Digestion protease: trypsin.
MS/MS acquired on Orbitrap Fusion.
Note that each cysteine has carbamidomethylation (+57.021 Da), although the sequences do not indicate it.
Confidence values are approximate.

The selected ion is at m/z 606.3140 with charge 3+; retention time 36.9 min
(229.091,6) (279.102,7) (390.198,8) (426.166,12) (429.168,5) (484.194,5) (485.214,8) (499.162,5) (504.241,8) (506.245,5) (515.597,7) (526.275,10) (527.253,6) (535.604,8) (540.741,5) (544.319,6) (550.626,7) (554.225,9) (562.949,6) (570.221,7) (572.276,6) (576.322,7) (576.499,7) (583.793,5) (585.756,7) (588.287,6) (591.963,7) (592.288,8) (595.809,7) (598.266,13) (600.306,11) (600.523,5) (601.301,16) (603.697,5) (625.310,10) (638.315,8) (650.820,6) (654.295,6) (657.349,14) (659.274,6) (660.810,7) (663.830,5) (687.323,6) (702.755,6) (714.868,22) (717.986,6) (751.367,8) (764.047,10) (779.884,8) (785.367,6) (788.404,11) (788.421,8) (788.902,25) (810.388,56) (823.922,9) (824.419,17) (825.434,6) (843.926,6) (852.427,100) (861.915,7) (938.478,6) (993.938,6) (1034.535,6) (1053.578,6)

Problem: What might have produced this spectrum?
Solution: IGAFDYVLKPWHNEK
Confidence: 0.99

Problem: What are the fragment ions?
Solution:
y3 390.198
y4 527.253
y6 810.388
y7 938.478
y10²⁺ 657.349
y11²⁺ 714.868
y12²⁺ 788.404
y13²⁺ 823.922
y14²⁺ 852.427
b5 504.241
y8-NH3 1034.535
y12-NH3²⁺ 779.884
y14-NH3²⁺ 843.926
p-H2O³⁺ 600.306
internal FDY 426.166
y13²⁺ iso1 824.419

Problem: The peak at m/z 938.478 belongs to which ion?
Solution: m/z 938.478, ion y7, the last 7 residues (KPWHNEK), charge 1+.

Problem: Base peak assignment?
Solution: m/z 852.427: y14²⁺, the last 14 residues (GAFDYVLKPWHNEK), charge 2+.

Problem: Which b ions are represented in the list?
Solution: b5.

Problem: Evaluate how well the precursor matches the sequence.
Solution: That is an error of -5.8 ppm, since the calculated m/z is 606.3175.